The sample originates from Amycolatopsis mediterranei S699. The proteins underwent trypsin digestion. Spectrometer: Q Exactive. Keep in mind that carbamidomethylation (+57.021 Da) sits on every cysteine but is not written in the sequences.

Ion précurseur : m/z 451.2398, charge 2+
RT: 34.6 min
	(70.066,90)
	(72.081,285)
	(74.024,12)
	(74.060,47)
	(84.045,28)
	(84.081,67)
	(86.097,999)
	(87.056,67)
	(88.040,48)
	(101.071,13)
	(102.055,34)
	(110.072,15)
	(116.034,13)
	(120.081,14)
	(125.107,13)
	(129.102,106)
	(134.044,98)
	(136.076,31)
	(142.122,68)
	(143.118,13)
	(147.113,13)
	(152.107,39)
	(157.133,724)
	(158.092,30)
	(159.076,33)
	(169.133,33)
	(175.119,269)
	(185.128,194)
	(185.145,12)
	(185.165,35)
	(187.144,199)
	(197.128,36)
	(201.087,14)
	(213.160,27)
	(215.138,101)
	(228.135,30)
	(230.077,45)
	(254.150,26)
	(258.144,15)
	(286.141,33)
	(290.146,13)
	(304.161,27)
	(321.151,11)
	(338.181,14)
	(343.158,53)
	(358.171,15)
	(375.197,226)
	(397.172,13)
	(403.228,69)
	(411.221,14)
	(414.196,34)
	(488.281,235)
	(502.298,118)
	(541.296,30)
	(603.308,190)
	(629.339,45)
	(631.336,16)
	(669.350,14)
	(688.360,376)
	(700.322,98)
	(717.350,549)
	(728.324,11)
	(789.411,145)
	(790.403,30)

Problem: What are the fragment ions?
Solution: 84.05 is Imm-E-H2O; 86.10 is Imm-L/I; 87.06 is Imm-N; 88.04 is Imm-D; 102.06 is Imm-E; 157.13 is a2; 158.09 is y1-NH3; 175.12 is y1; 185.13 is b2; 201.09 is internal AE; 228.14 is internal LN; 230.08 is internal ND; 304.16 is y2; 343.16 is internal LND; 358.17 is y3-NH3; 375.20 is y3; 397.17 is b4-NH3; 414.20 is b4; 488.28 is y4; 603.31 is y5; 700.32 is y6-NH3; 717.35 is y6

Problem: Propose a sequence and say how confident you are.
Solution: ALNDIAER
Estimated confidence: 99%
Likely co-fragmented peptide: LTGEVIDR/2 at m/z 451.75, with 215.14 is b2; 290.15 is y2; 403.23 is y3; 502.30 is y4; 631.34 is y5; 688.36 is y6; 789.41 is y7